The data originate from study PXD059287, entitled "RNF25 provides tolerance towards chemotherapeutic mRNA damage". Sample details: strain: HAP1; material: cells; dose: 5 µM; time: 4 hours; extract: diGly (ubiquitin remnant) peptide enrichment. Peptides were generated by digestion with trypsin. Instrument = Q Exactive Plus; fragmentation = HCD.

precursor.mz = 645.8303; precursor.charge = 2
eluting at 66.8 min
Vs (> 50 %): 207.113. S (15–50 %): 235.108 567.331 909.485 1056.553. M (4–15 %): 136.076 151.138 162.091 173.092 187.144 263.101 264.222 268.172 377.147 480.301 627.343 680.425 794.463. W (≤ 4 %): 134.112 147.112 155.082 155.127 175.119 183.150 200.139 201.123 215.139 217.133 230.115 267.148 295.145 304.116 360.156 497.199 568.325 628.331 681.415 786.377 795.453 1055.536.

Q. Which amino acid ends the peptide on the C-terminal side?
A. Lysine (K).

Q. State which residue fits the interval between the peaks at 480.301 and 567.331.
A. Observed 87.030, residue mass 87.032, matched to serine (S).

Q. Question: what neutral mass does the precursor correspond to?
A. 1289.646 Da, from (m/z − 1.00728) × 2.

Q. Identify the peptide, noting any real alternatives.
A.
- SFFDNISSELK[Label:2H(4)], confident

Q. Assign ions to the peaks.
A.
134.11,y1-17
151.14,y1
201.12,internal-IS
207.11,a2
235.11,b2
263.10,internal-FD
264.22,y2
267.15,internal-FF-28
295.15,internal-FF
304.12,internal-SSE
377.15,internal-FDN
480.30,y4
497.20,b4
567.33,y5
794.46,y7
909.49,y8
1056.55,y9

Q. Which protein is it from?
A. Protein LSM14 homolog B (LSM14B, Q9BX40), residues 317 to 327.

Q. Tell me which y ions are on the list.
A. y1, y2, y4, y5, y7, y8 and y9.